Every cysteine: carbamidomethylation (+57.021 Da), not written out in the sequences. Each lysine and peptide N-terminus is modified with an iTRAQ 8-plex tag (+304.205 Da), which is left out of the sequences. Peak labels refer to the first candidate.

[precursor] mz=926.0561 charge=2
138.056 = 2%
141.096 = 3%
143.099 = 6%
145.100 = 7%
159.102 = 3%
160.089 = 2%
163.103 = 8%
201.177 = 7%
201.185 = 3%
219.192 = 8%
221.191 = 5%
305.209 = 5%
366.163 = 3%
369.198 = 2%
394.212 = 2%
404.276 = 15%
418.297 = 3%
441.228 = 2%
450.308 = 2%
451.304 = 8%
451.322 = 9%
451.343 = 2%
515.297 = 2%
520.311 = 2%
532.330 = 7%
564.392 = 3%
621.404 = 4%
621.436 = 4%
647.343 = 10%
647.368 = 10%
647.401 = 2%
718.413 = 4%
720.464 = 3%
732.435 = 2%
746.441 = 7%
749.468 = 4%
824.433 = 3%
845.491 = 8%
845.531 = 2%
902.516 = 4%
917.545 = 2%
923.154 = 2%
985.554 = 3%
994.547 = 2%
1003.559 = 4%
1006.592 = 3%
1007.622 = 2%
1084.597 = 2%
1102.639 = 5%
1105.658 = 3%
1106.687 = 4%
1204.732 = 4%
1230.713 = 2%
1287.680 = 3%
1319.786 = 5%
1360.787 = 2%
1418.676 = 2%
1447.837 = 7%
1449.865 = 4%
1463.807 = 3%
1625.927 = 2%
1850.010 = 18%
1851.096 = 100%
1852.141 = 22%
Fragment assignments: 305.209 = intact tag, 404.276 = b1+, 451.322 = y1+, 532.330 = b2+, 564.392 = y2+, 621.436 = y3+, 647.368 = b3+, 746.441 = b4+, 749.468 = y4+, 845.491 = b5+, 902.516 = b6+, 917.545 = precursor-NH3++, 985.554 = b7-H2O+, 1003.559 = b7+, 1102.639 = b8+, 1230.713 = b9+, 1319.786 = y10+, 1447.837 = y11+
Peptide call: VQDVVGTVQGIK
Reliability: 0.99
Modifications: only the fixed ones
Theoretical neutral mass: 1850.1087 Da
Precursor error: -6.0 ppm
Cleavages seen: 11 of 11
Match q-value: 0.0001
Residues whose order the peaks leave open: none

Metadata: The sample was taken from Arachis hypogaea. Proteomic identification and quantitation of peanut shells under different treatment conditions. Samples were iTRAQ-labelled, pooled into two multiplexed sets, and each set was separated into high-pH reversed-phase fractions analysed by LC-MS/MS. The sample was digested using trypsin. Analysis was carried out on TripleTOF 5600.